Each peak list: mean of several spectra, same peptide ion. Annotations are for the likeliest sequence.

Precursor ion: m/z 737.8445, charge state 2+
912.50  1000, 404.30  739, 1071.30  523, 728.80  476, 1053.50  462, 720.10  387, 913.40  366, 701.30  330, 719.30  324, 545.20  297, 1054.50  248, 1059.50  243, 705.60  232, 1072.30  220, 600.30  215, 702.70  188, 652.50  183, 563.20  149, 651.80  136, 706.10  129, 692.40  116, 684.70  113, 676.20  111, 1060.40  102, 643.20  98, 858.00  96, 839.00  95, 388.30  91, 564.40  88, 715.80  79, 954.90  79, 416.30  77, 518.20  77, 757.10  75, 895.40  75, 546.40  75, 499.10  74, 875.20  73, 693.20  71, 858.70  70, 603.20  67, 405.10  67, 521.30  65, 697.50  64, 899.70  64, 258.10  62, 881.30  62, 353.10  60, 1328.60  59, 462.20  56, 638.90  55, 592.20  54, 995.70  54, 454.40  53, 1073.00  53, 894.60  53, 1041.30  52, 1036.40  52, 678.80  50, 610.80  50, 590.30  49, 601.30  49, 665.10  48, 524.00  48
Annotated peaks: 404.30 [y3 +PC[Carbamidomethyl]K], 600.30 [y5 +PV], 701.30 [y6 +T], 912.50 [y8 +PN], 1059.50 [y9 +M[Oxidation]], 651.80 [y11 2+ +GW], 416.30 [b4], 563.20 [b5 +M[Oxidation]], 1071.30 [b10], 1328.60 [b12 +PC[Carbamidomethyl]], 895.40 [y8-NH3], 545.20 [b5-H2O], 1053.50 [b10-H2O], 388.30 [a4], 728.80 [parent-H2O 2+], 405.10 [y3 13C], 601.30 [y5 13C], 913.40 [y8 13C], 1060.40 [y9 13C], 1072.30 [b10 13C]
Match: TAGWM[Oxidation]PNTPVPC[Carbamidomethyl]K
ID confidence: 99%
PTMs: oxidation on M5 and carbamidomethylation on C12
Molecular formula: C64H99N17O19S2
Matched intensity: 57%
Bonds covered: 7 of 12
Order not shown by the fragments: T1-A2, G3-W4, P6-N7, P9-V10, P11-C12

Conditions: The sample is from Schizosaccharomyces pombe. Note that fragmentation was by CID. Fragment m/z values are accurate only to about 0.5.